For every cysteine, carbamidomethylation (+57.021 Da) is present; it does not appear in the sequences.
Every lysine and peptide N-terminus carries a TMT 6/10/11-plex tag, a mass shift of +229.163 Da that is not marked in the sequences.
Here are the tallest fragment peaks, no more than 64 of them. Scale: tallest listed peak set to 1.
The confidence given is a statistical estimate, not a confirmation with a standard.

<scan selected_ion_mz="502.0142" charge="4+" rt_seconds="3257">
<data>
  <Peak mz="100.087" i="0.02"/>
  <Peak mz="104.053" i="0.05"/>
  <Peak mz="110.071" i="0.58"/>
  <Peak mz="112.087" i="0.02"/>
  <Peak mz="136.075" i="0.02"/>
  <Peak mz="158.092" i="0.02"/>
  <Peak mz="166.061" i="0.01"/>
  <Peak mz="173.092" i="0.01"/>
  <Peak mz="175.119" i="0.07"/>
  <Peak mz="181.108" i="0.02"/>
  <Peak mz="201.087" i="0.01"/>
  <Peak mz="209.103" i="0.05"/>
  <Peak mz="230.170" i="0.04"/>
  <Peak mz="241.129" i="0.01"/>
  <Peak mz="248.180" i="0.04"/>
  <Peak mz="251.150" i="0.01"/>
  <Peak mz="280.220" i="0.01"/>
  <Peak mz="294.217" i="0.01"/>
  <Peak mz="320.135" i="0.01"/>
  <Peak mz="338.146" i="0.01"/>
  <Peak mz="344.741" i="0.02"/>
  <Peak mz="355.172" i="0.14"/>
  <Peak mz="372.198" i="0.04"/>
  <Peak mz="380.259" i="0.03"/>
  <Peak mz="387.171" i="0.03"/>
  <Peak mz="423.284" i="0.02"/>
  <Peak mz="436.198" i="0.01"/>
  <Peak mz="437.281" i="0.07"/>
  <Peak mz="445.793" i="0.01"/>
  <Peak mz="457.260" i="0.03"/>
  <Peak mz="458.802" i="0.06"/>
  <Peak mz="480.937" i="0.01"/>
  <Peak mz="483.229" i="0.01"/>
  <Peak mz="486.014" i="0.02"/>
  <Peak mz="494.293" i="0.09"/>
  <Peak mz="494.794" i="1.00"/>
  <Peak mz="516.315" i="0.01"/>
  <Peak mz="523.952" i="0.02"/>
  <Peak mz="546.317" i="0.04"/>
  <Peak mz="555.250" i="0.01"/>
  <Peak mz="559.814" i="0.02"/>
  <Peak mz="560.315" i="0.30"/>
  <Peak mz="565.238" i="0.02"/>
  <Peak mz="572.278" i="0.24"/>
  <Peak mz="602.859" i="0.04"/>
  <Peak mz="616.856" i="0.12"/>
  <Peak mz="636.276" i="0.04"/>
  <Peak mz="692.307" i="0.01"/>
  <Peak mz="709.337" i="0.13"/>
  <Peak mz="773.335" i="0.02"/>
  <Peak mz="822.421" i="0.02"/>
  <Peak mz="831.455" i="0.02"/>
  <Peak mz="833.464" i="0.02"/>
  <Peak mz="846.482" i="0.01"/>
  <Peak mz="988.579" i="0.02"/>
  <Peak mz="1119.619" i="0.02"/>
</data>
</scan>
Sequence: KTANDMIHAENM[Oxidation]R
Est. probability: 99%
Monoisotopic mass: 2004.0287 Da | Bond coverage: 11 of 12 | From protein: Moesin (Msn, P26041) | Organism: Mus musculus
Annotated peaks: 104.053 immonium M; 110.071 immonium H; 112.087 immonium R-17; 158.092 y1-17; 173.092 int(TA); 175.119 y1; 181.108 int(HA-28); 201.087 int(AE); 209.103 int(HA); 230.170 whole tag; 251.150 int(IH); 294.217 b1^2; 320.135 int(HAE-18); 338.146 int(HAE); 344.741 b2^2; 355.172 y6-64^2; 372.198 y3-64; 380.259 b3^2; 387.171 y6^2; 436.198 y3; 437.281 b4^2; 457.260 b8^3; 480.937 b9^3; 486.014 prec-64^4; 494.794 b5^2; 523.952 b10^3; 560.315 b6^2; 565.238 y4; 572.278 y5-64; 616.856 b7^2; 636.276 y5; 709.337 y6-64; 773.335 y6; 822.421 y7-64; 988.579 b5; 1119.619 b6

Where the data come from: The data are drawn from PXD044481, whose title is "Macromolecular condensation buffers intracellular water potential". Organism: Mus musculus. The sample: material: primary lung fibroblasts; tmt channels: control, hypoosmotic, hyperosmotic, low temperature, high temperature (duplicates) mixed in one run. Peptides were generated by digestion with trypsin. The instrument was Q Exactive, and the fragmentation method was HCD.